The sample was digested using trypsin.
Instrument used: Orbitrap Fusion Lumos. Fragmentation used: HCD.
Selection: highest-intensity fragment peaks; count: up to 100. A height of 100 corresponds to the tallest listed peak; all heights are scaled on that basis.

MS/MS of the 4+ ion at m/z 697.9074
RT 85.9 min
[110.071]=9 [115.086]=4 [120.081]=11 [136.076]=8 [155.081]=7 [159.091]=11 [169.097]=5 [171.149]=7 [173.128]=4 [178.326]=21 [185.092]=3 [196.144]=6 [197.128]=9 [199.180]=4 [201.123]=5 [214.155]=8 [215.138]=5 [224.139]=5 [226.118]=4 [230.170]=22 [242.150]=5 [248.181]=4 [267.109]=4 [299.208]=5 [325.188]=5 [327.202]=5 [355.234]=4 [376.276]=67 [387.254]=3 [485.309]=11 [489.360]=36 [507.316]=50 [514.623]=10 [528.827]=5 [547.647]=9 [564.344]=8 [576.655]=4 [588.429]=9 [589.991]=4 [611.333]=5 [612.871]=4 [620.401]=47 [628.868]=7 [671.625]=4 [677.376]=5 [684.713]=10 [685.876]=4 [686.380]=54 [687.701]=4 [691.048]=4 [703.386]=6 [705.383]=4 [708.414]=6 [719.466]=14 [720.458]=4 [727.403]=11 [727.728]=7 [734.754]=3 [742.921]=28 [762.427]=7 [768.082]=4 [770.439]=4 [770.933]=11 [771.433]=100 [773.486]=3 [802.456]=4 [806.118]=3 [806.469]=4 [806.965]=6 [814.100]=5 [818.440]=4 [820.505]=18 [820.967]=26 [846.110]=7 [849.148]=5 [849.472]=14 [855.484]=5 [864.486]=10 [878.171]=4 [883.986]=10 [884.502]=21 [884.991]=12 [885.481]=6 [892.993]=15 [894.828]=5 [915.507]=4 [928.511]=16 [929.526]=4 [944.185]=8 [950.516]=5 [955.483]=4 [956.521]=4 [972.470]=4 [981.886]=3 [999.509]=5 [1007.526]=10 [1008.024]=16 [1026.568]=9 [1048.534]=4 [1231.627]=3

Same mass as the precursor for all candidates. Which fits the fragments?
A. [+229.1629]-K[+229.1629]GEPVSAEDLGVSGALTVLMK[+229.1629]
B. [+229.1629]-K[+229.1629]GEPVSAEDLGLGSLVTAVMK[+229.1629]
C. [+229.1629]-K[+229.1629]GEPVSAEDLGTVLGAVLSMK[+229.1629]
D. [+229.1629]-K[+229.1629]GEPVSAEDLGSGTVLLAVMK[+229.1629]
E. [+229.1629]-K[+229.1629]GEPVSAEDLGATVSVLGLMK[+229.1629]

[+229.1629]-K[+229.1629]GEPVSAEDLGVSGALTVLMK[+229.1629], labeled A. Matched b and y ions by option: 17 for A, 11 for B, 11 for C, 11 for D and 14 for E.

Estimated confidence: 99%
Interpreted peaks: internal TV-CO 173.128 | internal PV 197.128 | internal TV 201.123 | internal LT 215.138 | whole tag 230.170 | internal GAL 242.150 | y1+ 376.276 | b3++ 387.254 | b5++ 485.309 | y2+ 507.316 | b6++ 528.827 | b7++ 564.344 | y3+ 620.401 | b8++ 628.868 | b9-H2O++ 677.376 | b9++ 686.380 | y4+ 719.466 | b10++ 742.921 | b11-H2O++ 762.427 | b11++ 771.433 | b3+ 773.486 | b12++ 820.967 | b13-H2O++ 855.484 | b13++ 864.486 | b14-H2O++ 883.986 | b14++ 892.993 | b15++ 928.511 | b17-H2O++ 1026.568